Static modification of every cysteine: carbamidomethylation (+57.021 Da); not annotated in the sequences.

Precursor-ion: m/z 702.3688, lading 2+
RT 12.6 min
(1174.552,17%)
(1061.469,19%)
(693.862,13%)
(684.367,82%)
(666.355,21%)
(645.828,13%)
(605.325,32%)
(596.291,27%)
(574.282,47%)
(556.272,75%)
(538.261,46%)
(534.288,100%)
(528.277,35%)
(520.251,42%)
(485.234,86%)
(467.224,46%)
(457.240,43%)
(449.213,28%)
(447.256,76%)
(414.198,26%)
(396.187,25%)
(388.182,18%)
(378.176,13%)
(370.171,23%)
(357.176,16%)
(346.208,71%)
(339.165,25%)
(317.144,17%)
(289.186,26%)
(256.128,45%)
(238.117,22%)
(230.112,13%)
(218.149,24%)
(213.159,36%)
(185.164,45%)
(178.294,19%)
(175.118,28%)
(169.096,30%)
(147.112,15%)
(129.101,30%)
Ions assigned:
175.118 → y1 +R
596.291 → y9++
645.828 → y10++ +V
213.159 → b2 +LV
1061.469 → y8-NH3
1174.552 → y9-NH3
185.164 → a2
693.862 → precursor-NH3++
Candidate sequences: {"LVLCEETVRER": 0.90}
Modified residues: only the fixed ones; Molecular formula: C58H102N18O20S; Cleavages seen: 3 of 10; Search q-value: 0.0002; Protein: Centrosomal protein of 72 kDa (Cep72, Q9D3R3); Protein positions: 7-17; Residues whose order the peaks leave open: L3-E10

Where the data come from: Biological source: Mus musculus. Recorded for this sample: material: chromatoid body from testis; genotype: Smg6 germ-cell conditional knockout (Ngn3-Cre); extract: DDX4 immunoprecipitation (chromatoid body isolation). The enzyme used for digestion was trypsin. Instrument: LTQ Orbitrap Elite, HCD.